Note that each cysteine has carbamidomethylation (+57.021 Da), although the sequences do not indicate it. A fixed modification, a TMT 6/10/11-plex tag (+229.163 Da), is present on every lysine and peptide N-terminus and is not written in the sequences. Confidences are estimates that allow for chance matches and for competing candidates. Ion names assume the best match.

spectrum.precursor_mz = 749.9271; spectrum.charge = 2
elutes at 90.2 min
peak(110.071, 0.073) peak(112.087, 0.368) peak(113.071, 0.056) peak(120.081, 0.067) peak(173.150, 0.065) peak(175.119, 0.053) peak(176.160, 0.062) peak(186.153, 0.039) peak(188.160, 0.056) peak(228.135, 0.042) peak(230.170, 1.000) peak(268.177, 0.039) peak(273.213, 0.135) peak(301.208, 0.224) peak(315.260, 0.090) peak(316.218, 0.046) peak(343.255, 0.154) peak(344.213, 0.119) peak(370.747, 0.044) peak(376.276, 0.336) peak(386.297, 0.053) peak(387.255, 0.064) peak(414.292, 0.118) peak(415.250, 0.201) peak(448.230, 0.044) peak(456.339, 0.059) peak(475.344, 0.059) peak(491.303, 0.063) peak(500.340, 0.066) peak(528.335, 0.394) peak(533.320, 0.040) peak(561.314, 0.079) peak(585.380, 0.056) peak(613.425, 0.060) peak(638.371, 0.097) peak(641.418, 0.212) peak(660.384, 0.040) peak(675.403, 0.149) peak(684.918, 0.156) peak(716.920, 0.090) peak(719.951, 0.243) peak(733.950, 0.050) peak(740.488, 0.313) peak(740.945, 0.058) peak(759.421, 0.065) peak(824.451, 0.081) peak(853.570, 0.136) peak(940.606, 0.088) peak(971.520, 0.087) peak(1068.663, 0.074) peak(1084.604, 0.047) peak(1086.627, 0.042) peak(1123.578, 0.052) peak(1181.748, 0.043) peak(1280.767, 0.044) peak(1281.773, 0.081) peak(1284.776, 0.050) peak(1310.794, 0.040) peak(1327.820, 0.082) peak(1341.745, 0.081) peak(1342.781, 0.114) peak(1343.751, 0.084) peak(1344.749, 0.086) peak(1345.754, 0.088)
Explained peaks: [(120.081, "immonium F"), (230.170, "whole tag"), (316.218, "a1"), (344.213, "b1"), (376.276, "y1"), (387.255, "a2"), (415.250, "b2"), (491.303, "y2"), (500.340, "a3"), (528.335, "b3"), (638.371, "y3"), (675.403, "b4"), (824.451, "y4"), (971.520, "y5"), (1084.604, "y6"), (1123.578, "b7")]
Putative peptide: NALFWFDK - almost certain, 99%
Elemental formula: C68[13C]8H109N13[15N]2O16
Monoisotopic mass: 1497.8386 Da
Precursor error: +0.7 ppm
Share of listed intensity explained: 39%
Cleavages seen: 7 of 7
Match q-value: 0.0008
From protein: 1,4-alpha-glucan branching enzyme GlgB (glgB, P16954)
Protein positions: 424-431
Taxon: Synechococcus elongatus
Observed mass: 1497.840 Da
Specificity: one end was not made by the enzyme
Order taken from the database: none

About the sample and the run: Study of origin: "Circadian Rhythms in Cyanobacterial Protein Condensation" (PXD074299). The sample derives from Synechococcus elongatus PCC 7942 = FACHB-805. Sample details: strain: PCC 7942; time: dusk; extract: insoluble pellet fraction. Enzyme used for proteolysis: trypsin. Acquisition details: instrument Orbitrap Fusion Lumos, fragmentation HCD.